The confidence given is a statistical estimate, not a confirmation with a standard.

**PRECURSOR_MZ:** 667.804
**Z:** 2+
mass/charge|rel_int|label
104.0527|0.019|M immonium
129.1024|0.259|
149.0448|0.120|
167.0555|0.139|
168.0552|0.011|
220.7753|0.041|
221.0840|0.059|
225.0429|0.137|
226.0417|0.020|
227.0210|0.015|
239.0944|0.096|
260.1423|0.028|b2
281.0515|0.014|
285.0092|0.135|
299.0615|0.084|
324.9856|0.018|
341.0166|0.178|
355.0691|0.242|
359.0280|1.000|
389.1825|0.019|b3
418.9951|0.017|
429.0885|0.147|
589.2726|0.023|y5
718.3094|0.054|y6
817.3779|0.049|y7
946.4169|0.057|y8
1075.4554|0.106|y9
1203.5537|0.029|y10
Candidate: MKEEVENNRGE
Assignment confidence: 90%
Molecular formula: C52H87N17O22S | Calculated monoisotopic mass: 1333.5932 Da | Bonds covered: 6 of 10 | Residues the ladder does not order: N7-E11

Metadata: Protease: trypsin. MS/MS acquired on Orbitrap Fusion. Where isotope peaks gave a fragment's charge, it was converted to its singly charged m/z.